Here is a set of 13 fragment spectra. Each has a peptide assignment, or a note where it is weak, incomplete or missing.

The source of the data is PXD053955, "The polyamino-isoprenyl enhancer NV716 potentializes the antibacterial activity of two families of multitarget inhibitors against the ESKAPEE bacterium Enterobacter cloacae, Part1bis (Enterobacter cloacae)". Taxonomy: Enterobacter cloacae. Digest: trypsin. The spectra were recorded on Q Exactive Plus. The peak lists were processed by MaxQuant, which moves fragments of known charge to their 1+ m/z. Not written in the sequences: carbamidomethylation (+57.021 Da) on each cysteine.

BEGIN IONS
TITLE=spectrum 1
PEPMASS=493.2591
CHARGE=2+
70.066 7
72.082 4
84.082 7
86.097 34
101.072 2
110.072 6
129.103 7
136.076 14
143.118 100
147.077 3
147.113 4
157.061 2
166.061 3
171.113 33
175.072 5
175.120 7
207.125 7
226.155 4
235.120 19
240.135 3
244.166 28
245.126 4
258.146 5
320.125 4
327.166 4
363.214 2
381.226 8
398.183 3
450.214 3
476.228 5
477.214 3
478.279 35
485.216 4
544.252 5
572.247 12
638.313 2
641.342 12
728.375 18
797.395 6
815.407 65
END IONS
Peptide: GLSSYPHPK
Confidence: 0.99
Lower-ranked matches: none
Fragment annotation: 70.066: immonium P | 84.082: immonium K-NH3 | 86.097: immonium L/I | 110.072: immonium H | 129.103: y_1-H2O | 136.076: immonium Y | 143.118: a_2 | 147.077: int SS-CO | 147.113: y_1 | 157.061: int SS-H2O | 171.113: b_2 | 175.072: int SS | 207.125: int PH-CO | 226.155: y_2-H2O | 235.120: int PH | 240.135: b_3-H2O | 244.166: y_2 | 258.146: b_3 | 327.166: b_4-H2O | 363.214: y_3-H2O | 381.226: y_3 | 398.183: int YPH | 478.279: y_4 | 485.216: int SYPH | 641.342: y_5 | 728.375: y_6 | 797.395: y_7-H2O | 815.407: y_7

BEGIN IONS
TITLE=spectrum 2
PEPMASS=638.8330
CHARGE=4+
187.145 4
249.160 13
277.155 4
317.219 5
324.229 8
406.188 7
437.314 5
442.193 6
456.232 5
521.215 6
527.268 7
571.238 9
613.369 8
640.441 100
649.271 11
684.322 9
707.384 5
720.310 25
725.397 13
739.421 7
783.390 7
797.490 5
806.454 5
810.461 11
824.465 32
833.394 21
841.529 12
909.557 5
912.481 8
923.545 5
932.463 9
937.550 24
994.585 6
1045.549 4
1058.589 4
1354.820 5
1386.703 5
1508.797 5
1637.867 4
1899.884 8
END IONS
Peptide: EGTRPAIVIPTNEELVIAQDACR
Confidence: 0.90
Lower-ranked matches: none
Fragment annotation: 406.188: y_3 | 442.193: int PTNE | 521.215: y_4 | 571.238: int PTNEE | 649.271: y_5 | 684.322: int PTNEEL | 707.384: b_7-H2O | 720.310: y_6 | 725.397: b_7 | 806.454: b_8-H2O | 824.465: b_8 | 833.394: y_7 | 909.557: a_9 | 932.463: y_8 | 937.550: b_9 | 1045.549: y_9

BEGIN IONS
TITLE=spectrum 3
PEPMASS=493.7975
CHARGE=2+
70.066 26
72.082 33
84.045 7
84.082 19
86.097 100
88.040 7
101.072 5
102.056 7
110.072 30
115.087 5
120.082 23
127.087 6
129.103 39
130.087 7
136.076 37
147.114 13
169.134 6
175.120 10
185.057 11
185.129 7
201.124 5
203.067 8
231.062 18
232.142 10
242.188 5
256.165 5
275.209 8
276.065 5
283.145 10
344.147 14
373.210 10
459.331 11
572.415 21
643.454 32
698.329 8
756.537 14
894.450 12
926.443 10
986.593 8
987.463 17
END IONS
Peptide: DDLALALKK
Confidence: 0.99
Lower-ranked matches: none
Fragment annotation: 84.082: immonium K-NH3 | 86.097: immonium L/I | 88.040: a_1 | 129.103: y_1-H2O | 130.087: y_1-NH3 | 147.114: y_1 | 185.129: int LA | 203.067: a_2 | 231.062: b_2 | 242.188: int LK | 256.165: int ALA | 275.209: y_2 | 344.147: b_3 | 459.331: y_4 | 572.415: y_5 | 643.454: y_6 | 756.537: y_7 | 986.593: precursor

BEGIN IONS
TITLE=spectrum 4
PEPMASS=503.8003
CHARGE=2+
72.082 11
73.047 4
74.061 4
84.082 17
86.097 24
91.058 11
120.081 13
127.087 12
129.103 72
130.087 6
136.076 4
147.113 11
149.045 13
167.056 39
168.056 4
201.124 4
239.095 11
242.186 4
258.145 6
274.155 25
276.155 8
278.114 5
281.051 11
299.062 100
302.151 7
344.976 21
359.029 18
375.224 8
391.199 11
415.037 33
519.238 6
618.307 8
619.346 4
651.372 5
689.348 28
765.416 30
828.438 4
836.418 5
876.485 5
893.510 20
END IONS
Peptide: LKNYLVEK
Confidence: 0.99
Lower-ranked matches: none
Fragment annotation: 72.082: immonium V | 84.082: immonium K-NH3 | 86.097: immonium L/I | 129.103: y_1-H2O | 130.087: y_1-NH3 | 136.076: immonium Y | 147.113: y_1 | 242.186: b_2 | 258.145: y_2-H2O | 276.155: y_2 | 375.224: y_3 | 391.199: int NYL | 651.372: y_5 | 765.416: y_6 | 876.485: y_7-NH3 | 893.510: y_7

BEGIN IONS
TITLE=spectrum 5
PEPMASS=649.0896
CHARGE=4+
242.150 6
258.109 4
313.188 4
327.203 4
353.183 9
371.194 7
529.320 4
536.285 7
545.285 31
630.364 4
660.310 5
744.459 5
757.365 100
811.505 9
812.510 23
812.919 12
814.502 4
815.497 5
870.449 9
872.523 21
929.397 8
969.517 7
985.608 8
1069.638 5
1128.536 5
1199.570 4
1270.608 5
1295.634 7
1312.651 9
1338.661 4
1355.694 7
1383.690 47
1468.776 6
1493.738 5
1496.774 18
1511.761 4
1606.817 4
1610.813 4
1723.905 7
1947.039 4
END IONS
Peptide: QRAEEEADKAIAALQVIPDSPWR
Confidence: 0.45
Lower-ranked matches: QRAEEEADKAIAAIQVIPDSPWR (prob. 0.45)
I/L variants: identical fragment masses.
Fragment annotation (first sequence): 242.150: int LQ | 313.188: int ALQ | 327.203: int AIAA | 545.285: y_4 | 660.310: y_5 | 757.365: y_6 | 812.919: b_15 2+ | 870.449: y_7 | 929.397: b_8 | 969.517: y_8 | 1128.536: b_10 | 1295.634: b_12-NH3 | 1312.651: b_12 | 1355.694: a_13 | 1383.690: b_13 | 1468.776: a_14 | 1496.774: b_14 | 1606.817: b_15-H2O | 1723.905: b_16

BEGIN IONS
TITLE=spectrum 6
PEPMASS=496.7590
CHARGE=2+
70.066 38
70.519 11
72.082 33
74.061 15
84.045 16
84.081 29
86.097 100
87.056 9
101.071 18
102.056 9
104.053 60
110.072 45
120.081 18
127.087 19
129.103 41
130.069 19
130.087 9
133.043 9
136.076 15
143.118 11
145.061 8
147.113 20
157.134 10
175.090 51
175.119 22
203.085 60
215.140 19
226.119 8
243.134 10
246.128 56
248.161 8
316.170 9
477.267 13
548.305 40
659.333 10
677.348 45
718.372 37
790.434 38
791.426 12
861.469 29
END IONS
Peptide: MALEATQTK
Confidence: 0.99
Lower-ranked matches: none
Fragment annotation: 74.061: immonium T | 84.045: immonium E-H2O | 84.081: immonium K-NH3 | 86.097: immonium L/I | 101.071: immonium Q | 102.056: immonium E | 104.053: immonium M | 129.103: y_1-H2O | 130.087: y_1-NH3 | 147.113: y_1 | 175.090: a_2 | 203.085: b_2 | 215.140: int LE-CO | 243.134: int LE | 248.161: y_2 | 316.170: b_3 | 477.267: y_4 | 548.305: y_5 | 659.333: y_6-H2O | 677.348: y_6 | 790.434: y_7 | 861.469: y_8

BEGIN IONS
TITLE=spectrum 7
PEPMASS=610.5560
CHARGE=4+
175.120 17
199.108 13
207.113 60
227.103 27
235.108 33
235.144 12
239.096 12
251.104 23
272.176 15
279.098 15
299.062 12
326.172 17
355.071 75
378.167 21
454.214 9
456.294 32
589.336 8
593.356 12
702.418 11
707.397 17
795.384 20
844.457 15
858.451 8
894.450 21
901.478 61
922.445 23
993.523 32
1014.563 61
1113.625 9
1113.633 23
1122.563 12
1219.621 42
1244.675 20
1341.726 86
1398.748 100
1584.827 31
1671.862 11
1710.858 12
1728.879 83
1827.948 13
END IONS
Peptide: AYVDYVGSWGPMVLGHNHPAIR
Confidence: 0.99
Lower-ranked matches: none
Fragment annotation: 175.120: y_1 | 207.113: a_2 | 235.108: b_2 | 251.104: int DY-CO | 279.098: int DY | 378.167: int YVD | 456.294: y_4 | 593.356: y_5 | 707.397: y_6 | 844.457: y_7 | 901.478: y_8 | 1014.563: y_9 | 1113.625: y_10 | 1244.675: y_11 | 1341.726: y_12 | 1398.748: y_13 | 1584.827: y_14 | 1671.862: y_15 | 1710.858: y_16-H2O | 1728.879: y_16 | 1827.948: y_17

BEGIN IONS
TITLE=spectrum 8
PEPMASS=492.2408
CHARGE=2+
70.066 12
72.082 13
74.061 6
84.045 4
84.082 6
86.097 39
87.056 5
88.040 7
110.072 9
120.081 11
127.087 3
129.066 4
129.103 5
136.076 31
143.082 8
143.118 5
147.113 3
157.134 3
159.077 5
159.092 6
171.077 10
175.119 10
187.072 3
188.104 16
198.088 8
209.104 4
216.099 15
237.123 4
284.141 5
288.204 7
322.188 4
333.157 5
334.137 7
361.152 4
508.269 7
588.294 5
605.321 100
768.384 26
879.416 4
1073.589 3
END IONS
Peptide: NTYPWFR
Confidence: 0.99
Lower-ranked matches: none
Fragment annotation: 70.066: immonium P | 74.061: immonium T | 87.056: a_1 | 120.081: immonium F | 136.076: immonium Y | 159.092: immonium W | 175.119: y_1 | 188.104: a_2 | 198.088: b_2-H2O | 216.099: b_2 | 284.141: int PW | 322.188: y_2 | 361.152: b_3-H2O | 508.269: y_3 | 588.294: y_4-NH3 | 605.321: y_4 | 768.384: y_5

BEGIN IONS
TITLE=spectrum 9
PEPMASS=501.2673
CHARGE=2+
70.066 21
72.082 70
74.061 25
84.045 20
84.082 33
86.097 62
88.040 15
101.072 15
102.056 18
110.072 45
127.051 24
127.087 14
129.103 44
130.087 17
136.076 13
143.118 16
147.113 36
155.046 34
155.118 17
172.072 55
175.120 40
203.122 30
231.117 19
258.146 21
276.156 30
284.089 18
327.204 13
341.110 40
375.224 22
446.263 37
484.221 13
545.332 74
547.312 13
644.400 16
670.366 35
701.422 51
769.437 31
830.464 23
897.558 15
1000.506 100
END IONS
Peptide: GNEGVVAVEK
Confidence: 0.99
Lower-ranked matches: none
Fragment annotation: 72.082: immonium V | 84.045: immonium E-H2O | 84.082: immonium K-NH3 | 102.056: immonium E | 129.103: y_1-H2O | 130.087: y_1-NH3 | 147.113: y_1 | 155.046: b_2-NH3 | 172.072: b_2 | 258.146: y_2-H2O | 276.156: y_2 | 284.089: b_3-NH3 | 327.204: int GVVA | 341.110: b_4-NH3 | 375.224: y_3 | 446.263: y_4 | 545.332: y_5 | 644.400: y_6 | 701.422: y_7 | 830.464: y_8

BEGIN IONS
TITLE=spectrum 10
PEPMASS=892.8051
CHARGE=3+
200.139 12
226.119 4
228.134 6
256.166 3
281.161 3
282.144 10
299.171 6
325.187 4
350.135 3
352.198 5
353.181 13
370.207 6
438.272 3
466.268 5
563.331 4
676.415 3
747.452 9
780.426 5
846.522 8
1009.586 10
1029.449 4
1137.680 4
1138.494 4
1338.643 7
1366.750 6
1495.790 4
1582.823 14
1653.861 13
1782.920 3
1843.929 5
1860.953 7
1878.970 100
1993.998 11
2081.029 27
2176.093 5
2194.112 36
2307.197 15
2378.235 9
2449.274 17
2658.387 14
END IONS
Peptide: QVAAILSDPQASENDKYVALQFLR
Confidence: 0.99
Lower-ranked matches: none
Fragment annotation: 200.139: a_2 | 226.119: int PQ | 228.134: b_2 | 256.166: int AAI | 281.161: b_3-H2O | 282.144: b_3-NH3 | 299.171: b_3 | 352.198: b_4-H2O | 353.181: b_4-NH3 | 370.207: b_4 | 466.268: b_5-NH3 | 563.331: y_4 | 676.415: y_5 | 747.452: y_6 | 780.426: b_8-H2O | 846.522: y_7 | 1009.586: y_8 | 1137.680: y_9 | 1366.750: y_11 | 1495.790: y_12 | 1582.823: y_13 | 1653.861: y_14 | 1860.953: y_16-H2O | 1878.970: y_16 | 1993.998: y_17 | 2081.029: y_18 | 2176.093: y_19-H2O | 2194.112: y_19 | 2307.197: y_20 | 2378.235: y_21 | 2449.274: y_22

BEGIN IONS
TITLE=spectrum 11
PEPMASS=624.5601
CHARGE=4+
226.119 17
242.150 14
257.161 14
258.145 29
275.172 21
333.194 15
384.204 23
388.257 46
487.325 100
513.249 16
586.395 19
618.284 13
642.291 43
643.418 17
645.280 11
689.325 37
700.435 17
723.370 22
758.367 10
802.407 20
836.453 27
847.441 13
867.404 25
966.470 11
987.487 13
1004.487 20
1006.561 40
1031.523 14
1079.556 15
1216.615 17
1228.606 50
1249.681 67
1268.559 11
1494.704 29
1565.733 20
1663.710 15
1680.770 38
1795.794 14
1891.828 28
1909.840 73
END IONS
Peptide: VFHEEPQVLHYDADDGGVVLQK
Confidence: 0.99
Lower-ranked matches: none
Fragment annotation: 226.119: int PQ | 242.150: int LQ | 257.161: y_2-H2O | 258.145: y_2-NH3 | 275.172: y_2 | 384.204: b_3 | 388.257: y_3 | 487.325: y_4 | 513.249: b_4 | 586.395: y_5 | 642.291: b_5 | 643.418: y_6 | 700.435: y_7 | 867.404: b_7 | 966.470: b_8 | 1079.556: b_9 | 1216.615: b_10 | 1494.704: b_12 | 1565.733: b_13 | 1680.770: b_14 | 1795.794: b_15 | 1891.828: b_17-H2O | 1909.840: b_17

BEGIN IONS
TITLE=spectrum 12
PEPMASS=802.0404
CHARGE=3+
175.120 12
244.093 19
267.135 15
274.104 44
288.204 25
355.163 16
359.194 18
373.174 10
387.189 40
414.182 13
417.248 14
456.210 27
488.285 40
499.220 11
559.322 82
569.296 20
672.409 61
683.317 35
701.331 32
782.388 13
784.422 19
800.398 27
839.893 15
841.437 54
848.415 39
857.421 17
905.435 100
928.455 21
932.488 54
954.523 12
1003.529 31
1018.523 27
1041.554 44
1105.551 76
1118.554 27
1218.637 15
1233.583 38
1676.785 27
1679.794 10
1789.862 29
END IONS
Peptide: EHFTSVVGADQDDAEMLAAELR
Confidence: 0.99
Lower-ranked matches: none
Fragment annotation: 175.120: y_1 | 244.093: int DQ | 288.204: y_2 | 414.182: b_3 | 417.248: y_3 | 488.285: y_4 | 559.322: y_5 | 672.409: y_6 | 683.317: b_6-H2O | 701.331: b_6 | 782.388: b_7-H2O | 800.398: b_7 | 857.421: b_8 | 928.455: b_9 | 932.488: y_8 | 1003.529: y_9 | 1118.554: y_10 | 1233.583: y_11

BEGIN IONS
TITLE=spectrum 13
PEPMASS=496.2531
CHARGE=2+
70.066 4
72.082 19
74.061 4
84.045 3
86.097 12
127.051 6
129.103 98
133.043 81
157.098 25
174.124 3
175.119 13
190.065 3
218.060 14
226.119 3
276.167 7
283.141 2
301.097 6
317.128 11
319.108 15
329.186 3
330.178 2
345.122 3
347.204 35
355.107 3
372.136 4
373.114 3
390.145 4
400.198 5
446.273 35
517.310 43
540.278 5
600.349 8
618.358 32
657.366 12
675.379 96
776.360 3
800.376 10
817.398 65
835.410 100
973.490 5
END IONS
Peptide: GVCGTAVATR
Confidence: 0.99
Lower-ranked matches: none
Fragment annotation: 72.082: immonium V | 74.061: immonium T | 129.103: a_2 | 133.043: immonium C(cam) | 157.098: b_2 | 175.119: y_1 | 190.065: int CG-CO | 218.060: int CG | 276.167: y_2 | 301.097: int CGT-H2O | 317.128: b_3 | 319.108: int CGT | 329.186: y_7-H2O 2+ | 330.178: y_3-NH3 | 347.204: y_3 | 390.145: int CGTA | 446.273: y_4 | 517.310: y_5 | 600.349: y_6-H2O | 618.358: y_6 | 657.366: y_7-H2O | 675.379: y_7 | 835.410: y_8